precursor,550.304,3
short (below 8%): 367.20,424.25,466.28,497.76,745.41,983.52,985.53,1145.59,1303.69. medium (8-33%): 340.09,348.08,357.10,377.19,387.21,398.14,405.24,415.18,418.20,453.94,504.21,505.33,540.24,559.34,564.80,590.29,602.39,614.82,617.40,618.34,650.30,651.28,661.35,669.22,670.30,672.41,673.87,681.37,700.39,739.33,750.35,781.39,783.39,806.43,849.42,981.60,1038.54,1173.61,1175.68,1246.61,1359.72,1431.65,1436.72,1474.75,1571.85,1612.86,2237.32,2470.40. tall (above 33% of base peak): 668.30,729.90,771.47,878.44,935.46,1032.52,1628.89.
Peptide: VIKYLPGPLQDMFK (0.50); VLKYLPGPLQDMFK (0.50)
Mass alone cannot separate the I and L versions.
Precursor neutral mass: 1647.890 Da
Identified fragments, assuming the first: 1032.52 y9, 771.47 b7, 668.30 y5, 878.44 y7, 935.46 y8, 617.40 b5, 781.39 y6, 651.28 y5-NH3, 540.24 y4, 650.30 y5-H2O, 981.60 b9, 564.80 y10-NH3 2+, 1145.59 y10

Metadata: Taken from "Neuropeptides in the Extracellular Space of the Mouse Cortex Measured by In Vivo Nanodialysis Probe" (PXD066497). Species of origin: Mus musculus. Sample preparation did not include digestion with a protease. Run on timsTOF Pro.